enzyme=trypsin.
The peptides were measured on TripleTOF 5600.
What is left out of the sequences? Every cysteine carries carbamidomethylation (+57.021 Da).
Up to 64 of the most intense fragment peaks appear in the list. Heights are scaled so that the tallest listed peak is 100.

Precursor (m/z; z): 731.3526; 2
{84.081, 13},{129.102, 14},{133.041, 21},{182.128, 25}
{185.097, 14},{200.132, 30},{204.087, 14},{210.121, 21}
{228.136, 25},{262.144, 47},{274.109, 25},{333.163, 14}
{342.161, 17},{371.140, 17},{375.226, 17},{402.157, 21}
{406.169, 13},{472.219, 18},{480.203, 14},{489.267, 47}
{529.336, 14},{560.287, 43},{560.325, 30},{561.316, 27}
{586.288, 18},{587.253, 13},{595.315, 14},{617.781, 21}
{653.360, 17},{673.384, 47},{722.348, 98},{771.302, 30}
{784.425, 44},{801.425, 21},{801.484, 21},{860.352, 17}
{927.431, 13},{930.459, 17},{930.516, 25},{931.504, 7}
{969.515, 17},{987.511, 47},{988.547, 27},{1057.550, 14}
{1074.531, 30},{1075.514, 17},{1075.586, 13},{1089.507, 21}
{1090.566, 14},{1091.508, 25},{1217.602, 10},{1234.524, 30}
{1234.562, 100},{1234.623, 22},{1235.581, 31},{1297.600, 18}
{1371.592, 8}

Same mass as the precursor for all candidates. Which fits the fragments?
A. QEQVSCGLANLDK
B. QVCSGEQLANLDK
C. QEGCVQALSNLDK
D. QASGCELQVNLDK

Best fit: B

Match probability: 0.99
Peak assignments: y11+ (1234.56) | parent-H2O++ (722.35) | y6+ (673.38) | y9+ (987.51) | y2+ (262.14) | y4+ (489.27) | y7-NH3+ (784.43) | y10+ (1074.53) | b7-H2O+ (771.30) | b2+ (228.14) | b2-H2O+ (210.12) | y11++ (617.78) | b12-H2O+ (1297.60) | b3-NH3+ (371.14) | y3+ (375.23) | y9-H2O+ (969.52) | y1-H2O+ (129.10) | imm(K-NH3) (84.08)